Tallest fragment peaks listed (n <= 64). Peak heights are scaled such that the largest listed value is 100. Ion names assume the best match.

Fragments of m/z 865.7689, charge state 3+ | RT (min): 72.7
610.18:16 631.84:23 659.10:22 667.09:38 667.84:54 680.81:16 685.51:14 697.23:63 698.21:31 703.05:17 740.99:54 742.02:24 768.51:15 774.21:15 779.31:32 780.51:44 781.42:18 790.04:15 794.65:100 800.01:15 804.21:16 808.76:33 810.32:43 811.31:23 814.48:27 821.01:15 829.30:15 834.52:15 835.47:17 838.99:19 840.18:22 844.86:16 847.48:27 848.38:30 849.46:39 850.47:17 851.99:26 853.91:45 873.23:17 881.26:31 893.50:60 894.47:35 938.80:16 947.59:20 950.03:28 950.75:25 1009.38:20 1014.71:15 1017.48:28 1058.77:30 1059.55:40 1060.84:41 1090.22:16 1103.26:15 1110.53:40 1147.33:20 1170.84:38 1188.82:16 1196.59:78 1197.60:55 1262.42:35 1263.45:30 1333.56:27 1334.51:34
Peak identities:
  610.18 y6
  697.23 y7 +S
  810.32 y8 +I
  881.26 y9 +A
  1009.38 y10 +Q
  1333.56 y13 +PLN
  667.84 y13++
  740.99 y14++ +F
  1060.84 y21++
  703.05 b8
  774.21 b9 +A
  873.23 b10 +V
  1262.42 b13 +NQF
  631.84 b13++
  893.50 b18++
  950.03 b19++ +I
  1147.33 b23++
  1196.59 b24++ +V
  698.21 y7 13C
  811.31 y8 13C
  1263.45 b13 13C
Proposed peptide: MTGADGGLAVNQFPLNQAISSYGVGK (highly likely)
Modifications: none; Molecular formula: C113H179N31O37S; Mass error: +1.9 ppm; Backbone bonds with an ion: 13 of 25

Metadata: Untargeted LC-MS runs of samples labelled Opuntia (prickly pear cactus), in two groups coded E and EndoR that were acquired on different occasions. Enzyme used for proteolysis: trypsin. Fragmentation = CID. The fragment scans are low resolution (about ±0.5 m/z).